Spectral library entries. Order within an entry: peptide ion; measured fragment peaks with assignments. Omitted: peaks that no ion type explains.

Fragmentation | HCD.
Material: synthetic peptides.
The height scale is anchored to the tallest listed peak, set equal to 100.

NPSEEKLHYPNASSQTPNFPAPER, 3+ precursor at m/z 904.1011
927.468 [100.0] (y8)
898.433 [95.7] (prec-NH3 3+)
807.390 [50.2] (y15 2+ 13C)
892.420 [46.2] (b16 2+)
569.305 [42.7] (y5)
806.890 [29.6] (y15 2+)
1098.521 [27.8] (b9)
883.907 [25.5] (b16-NH3 2+)
1028.518 [21.6] (y9)
888.420 [20.1] (y16 2+)
212.103 [17.0] (b2)
464.237 [16.7] (y8 2+)
1156.560 [15.5] (y10)
1243.611 [15.0] (y11)
935.456 [14.7] (b8)
883.411 [13.6] (b16-H2O 2+)
798.393 [13.1] (b7)
401.216 [12.2] (y3)
1330.625 [11.8] (y12)
691.334 [11.8] (b12 2+ 13C)
778.360 [10.8] (b14 2+ 13C)
734.847 [10.5] (b13 2+ 13C)
841.893 [9.8] (b15 2+)
716.376 [9.7] (y6)
690.830 [9.2] (b12 2+)
777.862 [9.1] (b14 2+)
550.264 [8.4] (b9 2+ 13C)
769.352 [8.2] (b14-NH3 2+)
549.764 [8.0] (b9 2+)
175.118 [7.8] (y1)
725.839 [7.1] (b13-NH3 2+)
514.762 [6.3] (y9 2+)
734.352 [6.3] (b13 2+)
1612.789 [6.1] (y15)
557.219 [5.8] (b5)
866.090 [5.4] (y23 3+)
Match confidence: 99%

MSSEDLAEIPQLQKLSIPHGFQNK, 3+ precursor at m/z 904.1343
868.487 [100.0] (y15 2+ 13C)
1025.069 [68.7] (y18 2+ 13C)
867.987 [65.4] (y15 2+)
989.551 [47.1] (y17 2+ 13C)
827.415 [34.5] (y7)
1024.570 [34.2] (y18 2+)
925.029 [32.6] (y16 2+ 13C)
989.052 [26.5] (y17 2+)
1081.613 [24.3] (y19 2+ 13C)
924.530 [19.1] (y16 2+)
898.465 [12.6] (prec-NH3 3+)
831.779 [11.8] (y22 3+ 13C)
1138.642 [11.2] (y20 2+)
550.180 [10.9] (b5)
219.080 [10.6] (b2)
1081.115 [10.6] (y19 2+)
191.085 [8.0] (a2)
863.342 [8.0] (b8)
976.431 [7.6] (b9)
645.257 [7.3] (b6-H2O)
1246.672 [7.2] (y22 2+)
663.267 [7.1] (b6)
1027.529 [7.1] (y9)
734.303 [6.1] (b7)
332.109 [5.9] (internal-SED)
1140.605 [5.3] (y10)
414.210 [5.2] (y7 2+)
288.100 [5.1] (b3-H2O)
419.138 [5.1] (internal-SSED)
980.542 [4.8] (y17-NH3 2+)
831.441 [4.8] (y22 3+)
859.481 [4.5] (y15-NH3 2+)
845.348 [4.4] (b8-H2O)
593.309 [4.2] (y5)
417.143 [4.2] (b4-H2O)
435.154 [4.2] (b4)
1290.187 [4.2] (y23 2+)
595.361 [4.2] (internal-PQLQK)
940.502 [3.8] (y8)
716.290 [3.7] (b7-H2O)
1203.163 [3.5] (y21 2+)
958.416 [3.4] (b9-H2O)
898.119 [3.2] (prec-H2O 3+)
532.165 [3.1] (b5-H2O)
635.269 [3.0] (a6)
Match confidence: 99%

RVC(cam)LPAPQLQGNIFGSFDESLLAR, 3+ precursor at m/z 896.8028
697.381 [100.0] (b6)
1241.616 [88.6] (y11)
1094.548 [70.1] (y10)
724.396 [58.5] (b13 2+)
922.493 [34.7] (b8)
529.291 [29.5] (b4)
1035.577 [21.4] (b9)
226.118 [17.9] (internal-PQ)
950.494 [17.7] (y8)
667.853 [17.6] (b12 2+)
803.426 [17.5] (y7)
518.292 [16.8] (b9 2+)
1037.521 [15.8] (y9)
1525.764 [13.9] (y14)
610.832 [13.5] (b11 2+)
996.514 [13.1] (y18 2+)
688.398 [13.0] (y6)
1163.636 [12.6] (b10)
559.356 [10.5] (y5)
1354.701 [10.2] (y12)
461.750 [10.2] (b8 2+)
467.261 [10.1] (internal-PQLQ)
246.156 [10.0] (y2)
621.309 [10.0] (y11 2+)
1334.698 [9.9] (b12)
638.326 [9.3] (internal-PQLQGN)
797.930 [8.2] (b14 2+)
669.388 [8.2] (a6)
715.884 [8.0] (b13-NH3 2+)
891.133 [7.8] (prec-NH3 3+)
359.240 [7.7] (y3)
582.321 [7.3] (b10 2+)
413.214 [6.6] (internal-LQGN)
175.119 [6.5] (y1)
339.203 [6.0] (internal-PQL)
1447.786 [5.9] (b13)
501.297 [5.7] (a4)
416.207 [5.6] (b3)
1220.658 [5.2] (b11)
1468.744 [4.9] (y13)
120.081 [4.8] (b2-NH3 2+)
300.130 [4.8] (internal-QGN)
242.150 [4.7] (internal-QL)
285.156 [4.7] (internal-GNI)
988.003 [4.1] (y18-NH3 2+)
1007.585 [3.9] (a9)
472.323 [3.8] (y4)
1223.604 [3.8] (y11-H2O)
635.350 [3.6] (internal-PAPQLQ)
1076.534 [3.5] (y10-H2O)
1653.822 [3.5] (y15)
659.340 [3.2] (b12-NH3 2+)
1080.556 [3.1] (y20 2+)
1508.741 [3.0] (y14-NH3)
Match confidence: 99%

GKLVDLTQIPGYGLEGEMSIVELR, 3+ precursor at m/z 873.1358
825.415 [100.0] (y15 2+)
968.578 [56.2] (b9)
1033.534 [46.8] (y9)
716.430 [28.1] (y6)
1162.577 [25.5] (y10)
847.470 [25.3] (y7)
516.314 [19.0] (y4)
855.491 [14.4] (b8)
617.294 [13.7] (internal-PGYGLE)
417.245 [13.5] (y3)
213.160 [11.1] (internal-LV)
629.402 [10.8] (y5)
1332.683 [9.9] (y12)
976.516 [9.4] (y8)
671.871 [9.3] (b13 2+)
288.203 [9.1] (y2)
185.164 [8.6] (internal-LV-CO)
881.956 [8.2] (y16 2+)
793.436 [8.1] (b15 2+ 13C)
885.968 [8.0] (b17 2+)
792.938 [7.4] (b15 2+)
867.130 [7.1] (prec-H2O 3+)
626.387 [7.1] (b6)
728.421 [6.9] (b14 2+)
816.411 [6.8] (y15-H2O 2+)
1342.744 [6.7] (b13)
995.004 [5.4] (b19 2+)
343.197 [5.1] (internal-LTQ)
950.574 [5.1] (b9-H2O)
175.119 [4.8] (y1)
488.248 [4.7] (internal-PGYGL)
1285.716 [4.6] (b12)
1649.824 [4.5] (y15)
230.114 [4.3] (internal-TQ)
1122.647 [4.0] (b11)
398.277 [3.9] (b4)
727.433 [3.8] (b7)
1275.666 [3.6] (y11)
821.442 [3.6] (b16 2+)
643.362 [3.6] (b12 2+)
1455.814 [3.6] (b14)
Match confidence: 99%

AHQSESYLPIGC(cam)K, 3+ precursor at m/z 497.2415
574.302 [100.0] (y5)
287.654 [52.1] (y5 2+)
803.331 [40.8] (b7)
785.322 [17.9] (b7-H2O)
916.416 [16.5] (b8)
136.076 [9.1] (immonium Y)
458.711 [8.6] (b8 2+)
402.170 [8.4] (b7 2+)
640.268 [8.0] (b6)
393.164 [6.9] (b7-H2O 2+)
344.196 [6.1] (y6 2+)
364.164 [5.8] (y3)
687.387 [5.2] (y6)
622.257 [4.2] (b6-H2O)
477.250 [4.2] (y4)
449.707 [3.9] (b8-H2O 2+)
553.237 [3.1] (b5)
775.335 [2.3] (a7)
672.308 [1.9] (b12 2+)
507.242 [1.6] (b9 2+)
898.404 [1.6] (b8-H2O)
888.422 [1.6] (a8)
428.196 [1.1] (internal-PIGC(cam))
850.449 [1.0] (y7)
Match confidence: 99%